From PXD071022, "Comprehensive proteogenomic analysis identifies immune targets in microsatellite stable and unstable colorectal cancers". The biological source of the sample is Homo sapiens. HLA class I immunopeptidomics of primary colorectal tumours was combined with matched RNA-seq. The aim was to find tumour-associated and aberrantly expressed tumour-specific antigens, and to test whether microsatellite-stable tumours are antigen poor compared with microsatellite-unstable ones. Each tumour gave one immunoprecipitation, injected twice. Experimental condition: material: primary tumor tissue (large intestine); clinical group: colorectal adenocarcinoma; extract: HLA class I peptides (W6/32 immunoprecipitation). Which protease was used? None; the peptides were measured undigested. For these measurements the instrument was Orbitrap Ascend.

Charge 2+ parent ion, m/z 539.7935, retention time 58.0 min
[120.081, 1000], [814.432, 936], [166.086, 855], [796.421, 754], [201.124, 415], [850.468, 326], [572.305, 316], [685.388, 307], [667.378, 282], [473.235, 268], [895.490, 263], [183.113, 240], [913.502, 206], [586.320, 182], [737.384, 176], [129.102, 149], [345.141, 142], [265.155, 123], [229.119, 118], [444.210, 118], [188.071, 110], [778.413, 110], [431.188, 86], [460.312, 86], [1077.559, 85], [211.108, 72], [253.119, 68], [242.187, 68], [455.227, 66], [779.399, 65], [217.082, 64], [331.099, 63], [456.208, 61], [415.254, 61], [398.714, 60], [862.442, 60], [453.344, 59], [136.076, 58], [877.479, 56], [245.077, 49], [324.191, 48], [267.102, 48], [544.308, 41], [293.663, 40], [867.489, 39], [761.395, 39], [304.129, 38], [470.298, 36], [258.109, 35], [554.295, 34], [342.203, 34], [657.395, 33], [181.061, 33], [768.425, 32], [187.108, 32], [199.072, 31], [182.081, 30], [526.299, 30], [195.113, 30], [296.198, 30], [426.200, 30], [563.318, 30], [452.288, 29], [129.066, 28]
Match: EVIKSQEVF
Estimated probability: 0.99
Mods: none | Formula: C49H79N11O16 | Calculated mass: 1077.5706 Da | Intensity explained: 71% | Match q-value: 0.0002 | Taxon: Homo sapiens | Order not fixed by the main ion series: E1-V2, S5-Q6
What each peak is:
immonium F: 120.081
y1: 166.086
a2: 201.124
b2-H2O: 211.108
b2: 229.119
int. IK: 242.187
int. QE: 258.109
y2: 265.155
b3-H2O: 324.191
b3: 342.203
int. SQE: 345.141
b7-H2O(2+): 398.714
int. SQEV: 444.210
b4-H2O: 452.288
b4: 470.298
int. KSQE: 473.235
a6: 657.395
b6-H2O: 667.378
b6: 685.388
y6: 737.384
b7-H2O: 796.421
b7: 814.432
y7: 850.468
b8-H2O: 895.490
b8: 913.502